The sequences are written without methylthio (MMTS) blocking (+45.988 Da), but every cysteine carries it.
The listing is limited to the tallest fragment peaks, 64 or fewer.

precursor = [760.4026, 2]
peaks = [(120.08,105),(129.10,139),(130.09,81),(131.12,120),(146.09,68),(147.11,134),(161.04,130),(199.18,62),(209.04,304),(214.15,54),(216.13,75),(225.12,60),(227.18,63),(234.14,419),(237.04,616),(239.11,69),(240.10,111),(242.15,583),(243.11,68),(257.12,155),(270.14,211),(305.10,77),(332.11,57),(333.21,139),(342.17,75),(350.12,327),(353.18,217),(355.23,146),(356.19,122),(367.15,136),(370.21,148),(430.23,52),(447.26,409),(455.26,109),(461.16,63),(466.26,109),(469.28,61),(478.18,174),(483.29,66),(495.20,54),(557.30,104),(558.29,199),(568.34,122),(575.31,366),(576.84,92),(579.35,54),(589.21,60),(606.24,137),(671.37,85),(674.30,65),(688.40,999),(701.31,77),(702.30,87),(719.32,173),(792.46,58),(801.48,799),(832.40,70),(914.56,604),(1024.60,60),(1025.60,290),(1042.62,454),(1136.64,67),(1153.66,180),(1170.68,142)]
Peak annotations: 147.11 (y1 +K); 234.14 (y2 +S); 333.21 (y3 +V); 447.26 (y4 +N); 575.31 (y5 +Q); 688.40 (y6 +L); 801.48 (y7 +I); 914.56 (y8 +L); 1042.62 (y9 +Q); 1170.68 (y10 +Q); 237.04 (b2 +SC); 350.12 (b3 +L); 478.18 (b4 +Q); 606.24 (b5 +Q); 719.32 (b6 +L); 832.40 (b7 +I); 129.10 (y1-H2O); 130.09 (y1-NH3); 216.13 (y2-H2O); 430.23 (y4-NH3); 557.30 (y5-H2O); 558.29 (y5-NH3); 671.37 (y6-NH3); 1024.60 (y9-H2O); 1025.60 (y9-NH3); 1153.66 (y10-NH3); 576.84 (y10-H2O++); 332.11 (b3-H2O); 461.16 (b4-NH3); 589.21 (b5-NH3); 701.31 (b6-H2O); 702.30 (b6-NH3); 209.04 (a2); 199.18 (internal-LI-CO); 214.15 (internal-LQ-CO); 227.18 (internal-LI); 242.15 (internal-LQ); 243.11 (internal-QN); 257.12 (internal-QQ); 342.17 (internal-QNV); 355.23 (internal-QLI); 356.19 (internal-LQN); 370.21 (internal-LQQ); 469.28 (internal-ILQN); 483.29 (internal-LQQL)
Leading candidate: SCLQQLILQNVSK, 99%
Elemental formula: C64H114N18O20S2; Monoisotopic mass: 1518.7898 Da; Mass error: +0.5 ppm; Explained intensity: 83%; Backbone bonds with an ion: 11 of 12; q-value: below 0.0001; Source protein: ADP-ribosylation factor guanine nucleotide-exchange factor SEC7 (SEC7, P11075); Position in protein: 1662-1674; Taxon: Saccharomyces cerevisiae; Order taken from the database: S1-C2

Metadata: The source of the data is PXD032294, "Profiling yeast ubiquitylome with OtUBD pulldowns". Organism: Saccharomyces cerevisiae. Conditions of this sample: material: whole cell lysate, affinity pulldown eluate; medium: YPD; time: mid-exponential phase. Peptides were produced with trypsin as the protease. Acquisition was done on Q Exactive.